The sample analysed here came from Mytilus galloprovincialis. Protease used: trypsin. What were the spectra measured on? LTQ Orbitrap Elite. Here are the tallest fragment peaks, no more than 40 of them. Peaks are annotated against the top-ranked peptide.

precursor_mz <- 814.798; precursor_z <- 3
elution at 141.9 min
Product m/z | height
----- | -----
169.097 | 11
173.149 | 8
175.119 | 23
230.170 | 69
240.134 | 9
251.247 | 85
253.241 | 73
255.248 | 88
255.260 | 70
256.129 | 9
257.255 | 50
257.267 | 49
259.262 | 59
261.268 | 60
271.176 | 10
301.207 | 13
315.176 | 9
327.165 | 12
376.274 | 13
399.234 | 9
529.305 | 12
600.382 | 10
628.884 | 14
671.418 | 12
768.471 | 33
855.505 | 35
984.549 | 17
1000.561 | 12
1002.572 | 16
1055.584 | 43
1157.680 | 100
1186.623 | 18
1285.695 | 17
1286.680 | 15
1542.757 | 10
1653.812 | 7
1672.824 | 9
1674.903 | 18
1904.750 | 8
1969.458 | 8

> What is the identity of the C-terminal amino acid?
R (arginine).

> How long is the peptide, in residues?
Length: 19 residues.

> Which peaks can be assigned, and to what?
175.119: y1
600.382: y5
671.418: y6
768.471: y7
855.505: y8
984.549: y9
1055.584: y10
1186.623: y11
1285.695: y12
301.207: b1
628.884: b8 2+
1674.903: b12
271.176: y2-NH3
399.234: y3-NH3
1653.812: y16-H2O
240.134: internal PAA
256.129: internal SPA
327.165: internal SPAA
230.170: cleaved tag

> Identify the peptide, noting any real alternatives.
1) (+229.16)-ALK(+229.16)EAADVMAESPAAIQLR, 99%